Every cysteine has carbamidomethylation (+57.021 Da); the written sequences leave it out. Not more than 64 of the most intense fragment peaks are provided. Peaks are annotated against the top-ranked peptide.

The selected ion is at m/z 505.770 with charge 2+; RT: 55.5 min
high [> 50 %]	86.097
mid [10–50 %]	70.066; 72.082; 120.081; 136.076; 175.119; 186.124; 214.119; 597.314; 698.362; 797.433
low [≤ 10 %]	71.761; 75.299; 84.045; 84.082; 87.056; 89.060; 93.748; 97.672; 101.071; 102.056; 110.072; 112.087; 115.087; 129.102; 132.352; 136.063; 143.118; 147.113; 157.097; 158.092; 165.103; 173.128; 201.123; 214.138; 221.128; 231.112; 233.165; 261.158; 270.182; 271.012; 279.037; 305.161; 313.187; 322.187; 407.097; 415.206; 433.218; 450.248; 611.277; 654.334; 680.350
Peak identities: y1 (175.119), y2 (322.187), y3 (450.248), y4 (597.314), y5 (698.362), y6 (797.433), b2 (214.119), b3 (313.187), y1-NH3 (158.092), y2-NH3 (305.161), y3-NH3 (433.218), y5-H2O (680.350), a2 (186.124), VT-CO internal (173.128), VT internal (201.123), immonium V (72.082), immonium Q-NH3 (84.045), immonium L/I (86.097), immonium Q (101.071), immonium R-NH3 (112.087), immonium F (120.081)
Peptide matches:
1. [Carbamyl]-GIVTFQFR (very likely, 90%)
Monoisotopic mass: 1009.5345 Da
Matched intensity: 76%
Bond coverage: 6 of 7
Protein's organism: Homo sapiens
Order not shown by the fragments: G1-I2

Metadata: Derived from Homo sapiens. Experimental condition: material: lung tissue; clinical group: lung squamous cell carcinoma tumor; method: label-free LC-MS/MS, Q Exactive, basic reversed-phase fractionation; fraction: bRPLC fraction 06. Proteolysis was carried out with trypsin. Peptide fragmentation: HCD.